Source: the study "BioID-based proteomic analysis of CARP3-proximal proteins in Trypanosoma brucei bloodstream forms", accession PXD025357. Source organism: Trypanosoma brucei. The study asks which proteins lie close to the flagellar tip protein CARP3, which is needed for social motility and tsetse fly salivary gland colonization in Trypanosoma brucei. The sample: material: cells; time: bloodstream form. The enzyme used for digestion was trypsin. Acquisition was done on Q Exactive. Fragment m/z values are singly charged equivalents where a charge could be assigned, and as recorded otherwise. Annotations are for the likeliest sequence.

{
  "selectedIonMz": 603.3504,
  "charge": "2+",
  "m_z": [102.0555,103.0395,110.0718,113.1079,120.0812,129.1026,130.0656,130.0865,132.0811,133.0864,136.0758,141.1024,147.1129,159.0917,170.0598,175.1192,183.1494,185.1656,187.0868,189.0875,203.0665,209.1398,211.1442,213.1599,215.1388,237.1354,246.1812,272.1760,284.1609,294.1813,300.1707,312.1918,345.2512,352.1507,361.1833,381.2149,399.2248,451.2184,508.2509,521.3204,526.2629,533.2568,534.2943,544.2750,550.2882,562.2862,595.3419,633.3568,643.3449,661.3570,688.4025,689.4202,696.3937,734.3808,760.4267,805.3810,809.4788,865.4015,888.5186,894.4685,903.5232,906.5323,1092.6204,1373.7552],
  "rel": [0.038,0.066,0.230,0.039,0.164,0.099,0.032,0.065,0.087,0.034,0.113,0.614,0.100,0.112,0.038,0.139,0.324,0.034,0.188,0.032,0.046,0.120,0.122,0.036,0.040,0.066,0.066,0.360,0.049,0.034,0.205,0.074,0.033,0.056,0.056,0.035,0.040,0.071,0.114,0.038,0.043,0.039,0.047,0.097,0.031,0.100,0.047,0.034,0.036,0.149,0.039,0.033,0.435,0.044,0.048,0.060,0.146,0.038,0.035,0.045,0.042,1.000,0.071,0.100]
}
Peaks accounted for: y8 = 906.53, y6 = 696.39, a2 = 272.18, internal PI-CO = 183.15, b2 = 300.17, internal PITSYV = 661.36, y7 = 809.48, internal PI = 211.14, immonium Y = 136.08, immonium W = 159.09, internal PITSY = 562.29, y1 = 147.11, y1-H2O = 129.10, internal PIT = 312.19, internal TSYV = 451.22, y9 = 1092.62, y2 = 246.18, y1-NH3 = 130.09, internal TSY = 352.15, y5 = 595.34, internal IT = 215.14, internal PITS = 399.22, y8-H2O = 888.52, internal PIT-H2O = 294.18, y3 = 345.25, internal TS = 189.09
Putative peptide: LWPITSYVVK [almost certain, 99%]
Chemical formula: C60H92N12O14
Monoisotopic mass: 1204.6856 Da
Mass error: +0.5 ppm
Explained intensity: 56%
Bonds covered: 8 of 9
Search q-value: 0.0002
Source protein: SET domain-containing protein (Tb09.211.1620, Q38DZ4)
Position in protein: 1432-1441
Species: Trypanosoma brucei